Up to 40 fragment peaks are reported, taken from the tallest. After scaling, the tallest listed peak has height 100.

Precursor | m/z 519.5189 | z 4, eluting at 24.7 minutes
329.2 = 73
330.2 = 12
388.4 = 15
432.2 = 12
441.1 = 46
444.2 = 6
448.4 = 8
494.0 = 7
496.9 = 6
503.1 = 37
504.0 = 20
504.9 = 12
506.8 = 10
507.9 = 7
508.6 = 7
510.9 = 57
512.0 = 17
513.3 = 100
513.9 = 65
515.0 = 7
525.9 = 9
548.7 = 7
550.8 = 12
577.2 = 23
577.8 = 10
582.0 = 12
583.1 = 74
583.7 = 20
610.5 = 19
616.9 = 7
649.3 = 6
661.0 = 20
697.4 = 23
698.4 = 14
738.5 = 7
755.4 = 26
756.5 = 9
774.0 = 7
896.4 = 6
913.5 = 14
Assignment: QRFPPETGHPSLQRDGPR
ID confidence: firm
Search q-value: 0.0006 | Protein: Isthmin-1 (Ism1, A2ATD1) | Species: Mus musculus | Precursor neutral mass: 2074.046 Da | Residues the ladder does not order: Q1-F3, P5-E6, P10-R14, G16-R18
Labelled peaks:
y3 +GPR: 329.2
y4 +D: 444.2
y9²⁺: 513.3
y10²⁺ +H: 582.0
y10³⁺: 388.4
y11²⁺ +G: 610.5
y12²⁺ +T: 661.0
y12³⁺: 441.1
y14²⁺ +PE: 774.0
y15³⁺ +P: 548.7
b3 +QRF: 432.2
b6 +PPE: 755.4
b8 +TG: 913.5
b9²⁺ +H: 525.9
b15³⁺: 583.1
b6 13C: 756.5

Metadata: The sample comes from Mus musculus. Purity check of recombinant His-tagged mouse ISM1 (isthmin 1) protein by LC-MS, counting spectra and unique peptides. A single run of the purified protein. Conditions of this sample: material: purified recombinant protein (ISM1-His); genotype: recombinant His-tagged Ism1; method: LC-MS, 6220 time-of-flight. Protease for the digest: trypsin. The technique used to fragment the peptides was CID. Expect fragment mass errors of up to 0.5 m/z.